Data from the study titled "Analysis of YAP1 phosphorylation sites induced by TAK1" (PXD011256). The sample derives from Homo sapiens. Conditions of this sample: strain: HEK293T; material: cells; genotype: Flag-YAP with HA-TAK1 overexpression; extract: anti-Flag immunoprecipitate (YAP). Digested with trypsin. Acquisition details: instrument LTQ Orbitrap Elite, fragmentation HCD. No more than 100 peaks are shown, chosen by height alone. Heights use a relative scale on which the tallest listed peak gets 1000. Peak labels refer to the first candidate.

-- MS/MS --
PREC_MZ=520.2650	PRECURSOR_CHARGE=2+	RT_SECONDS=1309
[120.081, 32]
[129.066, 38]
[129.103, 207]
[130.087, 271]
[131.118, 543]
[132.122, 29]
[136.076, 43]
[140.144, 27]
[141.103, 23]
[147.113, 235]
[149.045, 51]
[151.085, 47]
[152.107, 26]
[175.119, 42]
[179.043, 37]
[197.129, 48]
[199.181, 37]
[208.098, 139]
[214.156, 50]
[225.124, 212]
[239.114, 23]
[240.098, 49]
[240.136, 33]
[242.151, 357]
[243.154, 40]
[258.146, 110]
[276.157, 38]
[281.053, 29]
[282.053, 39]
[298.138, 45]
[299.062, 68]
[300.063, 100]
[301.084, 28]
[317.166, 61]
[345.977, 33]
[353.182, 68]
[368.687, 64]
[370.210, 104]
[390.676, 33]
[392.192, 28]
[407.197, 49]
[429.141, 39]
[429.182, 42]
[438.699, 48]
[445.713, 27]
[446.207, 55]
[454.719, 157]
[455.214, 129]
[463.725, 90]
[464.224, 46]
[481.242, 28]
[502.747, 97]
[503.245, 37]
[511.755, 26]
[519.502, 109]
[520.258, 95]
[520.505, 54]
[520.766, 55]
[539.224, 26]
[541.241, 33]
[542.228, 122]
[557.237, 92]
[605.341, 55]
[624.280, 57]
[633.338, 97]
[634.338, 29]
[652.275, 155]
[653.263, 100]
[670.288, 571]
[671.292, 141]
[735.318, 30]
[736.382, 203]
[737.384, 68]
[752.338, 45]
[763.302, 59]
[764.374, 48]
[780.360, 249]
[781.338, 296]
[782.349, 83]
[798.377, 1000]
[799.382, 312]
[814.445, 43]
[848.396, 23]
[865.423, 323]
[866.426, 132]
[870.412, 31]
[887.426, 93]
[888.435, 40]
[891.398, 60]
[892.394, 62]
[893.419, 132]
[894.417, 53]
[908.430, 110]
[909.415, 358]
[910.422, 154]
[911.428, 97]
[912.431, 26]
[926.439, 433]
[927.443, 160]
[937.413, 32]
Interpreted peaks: -
Leading candidate: no peptide assigned